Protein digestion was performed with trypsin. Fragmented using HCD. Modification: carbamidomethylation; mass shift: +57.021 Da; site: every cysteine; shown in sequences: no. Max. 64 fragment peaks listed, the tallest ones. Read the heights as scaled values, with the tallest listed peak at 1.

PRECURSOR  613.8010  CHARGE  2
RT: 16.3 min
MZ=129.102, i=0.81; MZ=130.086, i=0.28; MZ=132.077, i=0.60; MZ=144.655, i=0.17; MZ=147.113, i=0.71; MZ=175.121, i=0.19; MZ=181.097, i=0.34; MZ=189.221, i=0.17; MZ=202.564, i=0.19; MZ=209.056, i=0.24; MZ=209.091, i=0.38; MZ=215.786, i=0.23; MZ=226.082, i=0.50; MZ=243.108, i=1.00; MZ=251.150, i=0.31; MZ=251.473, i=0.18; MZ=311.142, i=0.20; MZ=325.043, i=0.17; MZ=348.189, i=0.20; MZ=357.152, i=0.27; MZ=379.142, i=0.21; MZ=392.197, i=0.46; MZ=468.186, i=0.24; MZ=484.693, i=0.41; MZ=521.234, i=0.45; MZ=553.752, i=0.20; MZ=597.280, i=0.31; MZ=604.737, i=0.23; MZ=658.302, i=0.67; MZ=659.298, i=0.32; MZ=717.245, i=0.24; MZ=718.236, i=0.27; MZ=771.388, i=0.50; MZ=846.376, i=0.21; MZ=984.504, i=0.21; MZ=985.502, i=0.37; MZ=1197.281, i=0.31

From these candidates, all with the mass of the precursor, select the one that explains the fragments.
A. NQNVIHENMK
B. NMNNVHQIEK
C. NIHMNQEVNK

(A)

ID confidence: 99%
Identified fragments: y(1)-H2O at 129.10; y(1)-NH3 at 130.09; y(1) at 147.11; b(2)-NH3 at 226.08; b(2) at 243.11; b(3) at 357.15; y(3) at 392.20; y(4) at 521.23; y(5) at 658.30; y(6) at 771.39; y(8) at 984.50